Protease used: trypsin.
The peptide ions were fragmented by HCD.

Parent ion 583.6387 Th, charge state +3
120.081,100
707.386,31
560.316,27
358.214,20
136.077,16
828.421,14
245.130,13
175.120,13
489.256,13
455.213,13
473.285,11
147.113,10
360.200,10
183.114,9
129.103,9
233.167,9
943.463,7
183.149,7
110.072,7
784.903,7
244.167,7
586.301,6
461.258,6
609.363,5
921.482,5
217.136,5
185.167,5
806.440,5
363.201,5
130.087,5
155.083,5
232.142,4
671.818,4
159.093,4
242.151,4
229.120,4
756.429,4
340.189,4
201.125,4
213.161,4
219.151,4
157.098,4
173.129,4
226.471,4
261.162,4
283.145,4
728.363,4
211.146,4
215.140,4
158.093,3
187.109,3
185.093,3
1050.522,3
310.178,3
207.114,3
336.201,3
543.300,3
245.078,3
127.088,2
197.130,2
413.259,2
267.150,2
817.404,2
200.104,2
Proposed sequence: PFLMPIEDVFSIQGR
Probability correct: 99%
Formula: C81H125N19O22S | Theoretical neutral mass: 1747.8967 Da | Precursor mass error: -1.4 ppm | Share of listed intensity explained: 66% | Bonds covered: 13 of 14 | Measured neutral mass: 1747.894 Da | Residues whose order the peaks leave open: P1-F2
Fragment annotation: immonium F 120.081; y6 707.386; y5 560.316; b3 358.214; b2 245.130; y1 175.120; b4 489.256; int. PIED 455.213; y4 473.285; y3 360.200; int. SI-H2O 183.114; int. FL-CO 233.167; b8 943.463; int. PI-CO 183.149; b5 586.301; a4 461.258; y8 921.482; a2 217.136; y2 232.142; int. IQ 242.151; int. PIE 340.189; int. SI 201.125; int. SI-CO 173.129; int. FL 261.162; int. PI 211.146; y1-NH3 158.093; y9 1050.522; int. ED 245.078